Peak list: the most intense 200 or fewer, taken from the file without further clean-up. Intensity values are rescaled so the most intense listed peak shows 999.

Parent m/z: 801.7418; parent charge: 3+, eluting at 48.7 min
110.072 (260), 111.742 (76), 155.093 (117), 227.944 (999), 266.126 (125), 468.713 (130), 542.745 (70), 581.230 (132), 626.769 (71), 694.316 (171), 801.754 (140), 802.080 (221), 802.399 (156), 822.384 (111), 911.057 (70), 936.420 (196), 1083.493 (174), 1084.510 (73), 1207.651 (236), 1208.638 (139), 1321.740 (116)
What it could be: {"HQEADIQNFINFISRDSIQK": "90%"}
Molecular formula: C105H163N31O34; Calculated monoisotopic mass: 2402.1979 Da; Bonds covered: 7 of 19; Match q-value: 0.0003; Source protein: Enoyl-CoA delta isomerase 1, mitochondrial (Eci1, A0AAX6QI10)
Annotated peaks: 110.072 imm. H | 266.126 b2+ | 468.713 b8++ | 581.230 b5+ | 694.316 b6+ | 822.384 b7+ | 936.420 b8+ | 1083.493 b9+ | 1207.651 y10+

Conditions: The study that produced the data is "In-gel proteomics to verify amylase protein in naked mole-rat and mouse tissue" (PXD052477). Species listed for the study: Mus musculus and Heterocephalus glaber. Experimental condition: extract: in-gel tryptic digest. The proteins underwent trypsin digestion. Run on Orbitrap Exploris 480, fragmented with HCD.